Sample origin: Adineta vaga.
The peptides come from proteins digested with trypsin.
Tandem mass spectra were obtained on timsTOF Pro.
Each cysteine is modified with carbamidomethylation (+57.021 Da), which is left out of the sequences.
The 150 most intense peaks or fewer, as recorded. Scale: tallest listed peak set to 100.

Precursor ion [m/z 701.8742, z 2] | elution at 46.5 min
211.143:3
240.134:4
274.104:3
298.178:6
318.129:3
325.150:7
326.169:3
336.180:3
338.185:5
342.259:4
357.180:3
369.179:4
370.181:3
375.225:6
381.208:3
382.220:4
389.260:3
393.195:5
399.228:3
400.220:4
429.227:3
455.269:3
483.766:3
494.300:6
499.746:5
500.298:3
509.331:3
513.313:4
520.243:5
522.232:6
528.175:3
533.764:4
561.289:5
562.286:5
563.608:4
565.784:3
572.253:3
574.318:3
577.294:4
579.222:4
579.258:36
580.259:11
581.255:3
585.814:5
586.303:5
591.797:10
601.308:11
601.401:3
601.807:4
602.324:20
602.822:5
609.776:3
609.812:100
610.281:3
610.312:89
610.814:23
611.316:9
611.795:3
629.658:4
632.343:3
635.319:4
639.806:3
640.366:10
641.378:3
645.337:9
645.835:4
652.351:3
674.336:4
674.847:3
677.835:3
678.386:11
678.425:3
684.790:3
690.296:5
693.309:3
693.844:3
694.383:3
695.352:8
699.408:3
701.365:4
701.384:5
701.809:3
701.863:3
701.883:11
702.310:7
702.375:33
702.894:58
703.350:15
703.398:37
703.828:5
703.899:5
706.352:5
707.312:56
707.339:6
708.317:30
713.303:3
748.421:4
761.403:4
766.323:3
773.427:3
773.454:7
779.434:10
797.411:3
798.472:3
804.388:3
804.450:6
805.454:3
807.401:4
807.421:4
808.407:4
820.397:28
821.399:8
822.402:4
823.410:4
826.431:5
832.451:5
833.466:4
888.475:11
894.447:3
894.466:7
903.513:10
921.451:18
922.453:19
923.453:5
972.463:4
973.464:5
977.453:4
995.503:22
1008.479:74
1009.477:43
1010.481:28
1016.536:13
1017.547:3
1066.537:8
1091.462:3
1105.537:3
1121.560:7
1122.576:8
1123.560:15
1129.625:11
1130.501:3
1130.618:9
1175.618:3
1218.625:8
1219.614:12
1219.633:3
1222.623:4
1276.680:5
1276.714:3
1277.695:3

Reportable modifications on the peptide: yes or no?
No, nothing to report.

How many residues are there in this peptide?
13 residues.

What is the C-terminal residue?
Residue: arginine (R).

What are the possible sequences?
#1 LAPISTLQGESMR (near certain)

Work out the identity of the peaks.
393.195 -> y3, 522.232 -> y4, 579.258 -> y5, 707.312 -> y6, 820.397 -> y7, 921.451 -> y8, 1008.479 -> y9, 1121.560 -> y10, 561.289 -> y10++, 1218.625 -> y11, 609.812 -> y11++, 645.337 -> y12++, 690.296 -> y6-NH3, 601.308 -> y11-NH3++, 678.425 -> b7-H2O, 211.143 -> int(PI), 274.104 -> int(GES), 298.178 -> int(PIS), 399.228 -> int(PIST), 400.220 -> int(TLQG), 640.366 -> int(PISTLQ), 580.259 -> y5 isotope, 601.807 -> y11-NH3++ isotope, 610.312 -> y11++ isotope, 610.814 -> y11++ 2nd isotope, 611.316 -> y11++ 3rd isotope, 645.835 -> y12++ isotope, 708.317 -> y6 isotope, 821.399 -> y7 isotope, 822.402 -> y7 2nd isotope, 823.410 -> y7 3rd isotope, 922.453 -> y8 isotope, 923.453 -> y8 2nd isotope, 1009.477 -> y9 isotope, 1010.481 -> y9 2nd isotope, 1219.633 -> y11 isotope